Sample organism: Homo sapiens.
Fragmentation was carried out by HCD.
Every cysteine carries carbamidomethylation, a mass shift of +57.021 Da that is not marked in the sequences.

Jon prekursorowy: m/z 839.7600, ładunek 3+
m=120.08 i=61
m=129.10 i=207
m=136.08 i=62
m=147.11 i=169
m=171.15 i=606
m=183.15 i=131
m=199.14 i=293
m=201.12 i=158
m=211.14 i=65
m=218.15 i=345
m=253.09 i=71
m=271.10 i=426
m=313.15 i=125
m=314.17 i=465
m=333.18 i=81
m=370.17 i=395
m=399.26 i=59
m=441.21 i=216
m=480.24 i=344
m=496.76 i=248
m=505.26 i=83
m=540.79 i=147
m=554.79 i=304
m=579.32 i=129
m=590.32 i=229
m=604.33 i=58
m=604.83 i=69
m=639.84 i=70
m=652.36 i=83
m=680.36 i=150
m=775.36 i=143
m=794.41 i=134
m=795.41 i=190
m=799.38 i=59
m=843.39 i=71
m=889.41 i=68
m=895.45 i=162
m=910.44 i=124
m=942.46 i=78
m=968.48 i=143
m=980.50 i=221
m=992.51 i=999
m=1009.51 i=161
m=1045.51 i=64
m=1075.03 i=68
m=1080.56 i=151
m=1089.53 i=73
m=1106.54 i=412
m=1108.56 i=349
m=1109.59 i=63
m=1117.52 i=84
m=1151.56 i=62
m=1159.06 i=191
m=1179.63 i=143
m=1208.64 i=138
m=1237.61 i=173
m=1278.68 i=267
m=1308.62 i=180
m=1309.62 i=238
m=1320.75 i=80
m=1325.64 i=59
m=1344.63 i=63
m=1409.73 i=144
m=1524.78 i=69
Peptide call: (carb)-RLIGDAAKNQVAMNPTNTVFDAK, more likely than not, 80% / RLIGDAAK(carb)NQVAMNPTNTVFDAK, less likely, 10%
The doubt is over which residue is modified.
Protein: Heat shock cognate 71 kDa protein (HSPA8, P11142)
Location: 49-71
Fragment assignments for the first candidate: 147.11 (y1), 218.15 (y2), 333.18 (y3), 480.24 (y4), 579.32 (y5), 680.36 (y6), 794.41 (y7), 895.45 (y8), 992.51 (y9), 496.76 (y9²⁺), 1106.54 (y10), 1237.61 (y11), 1308.62 (y12), 129.10 (y1-H2O), 201.12 (y2-NH3), 1089.53 (y10-NH3), 313.15 (int(NPT)), 120.08 (Imm-F), 1309.62 (y12 isotope)